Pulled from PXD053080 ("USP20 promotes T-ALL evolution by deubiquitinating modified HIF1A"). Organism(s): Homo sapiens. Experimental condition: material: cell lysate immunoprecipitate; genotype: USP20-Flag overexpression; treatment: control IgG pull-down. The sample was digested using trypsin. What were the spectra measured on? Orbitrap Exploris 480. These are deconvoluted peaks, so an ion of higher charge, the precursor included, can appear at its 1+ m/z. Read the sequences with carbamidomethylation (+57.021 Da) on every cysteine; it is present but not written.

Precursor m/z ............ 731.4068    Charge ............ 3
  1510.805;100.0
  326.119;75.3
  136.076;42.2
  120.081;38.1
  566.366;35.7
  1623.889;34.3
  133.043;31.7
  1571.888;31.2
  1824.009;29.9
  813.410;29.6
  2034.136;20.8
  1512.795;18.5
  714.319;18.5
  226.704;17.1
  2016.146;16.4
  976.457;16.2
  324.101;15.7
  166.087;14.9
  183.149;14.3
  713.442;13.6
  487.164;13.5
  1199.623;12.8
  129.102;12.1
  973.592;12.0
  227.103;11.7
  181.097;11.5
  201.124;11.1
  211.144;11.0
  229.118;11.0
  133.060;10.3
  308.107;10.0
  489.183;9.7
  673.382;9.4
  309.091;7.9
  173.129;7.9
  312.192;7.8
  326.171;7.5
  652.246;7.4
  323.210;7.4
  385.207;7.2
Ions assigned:
1510.805 y13
1623.889 y14
133.043 immonium C(cam)
1824.009 y16
2034.136 y18
2016.146 y18-H2O
1199.623 y10
312.192 int(PLT)
Sequences that fit:
  SAPLTVLPTITCGHTIEILR: weak
Precursor neutral mass: 2191.199 Da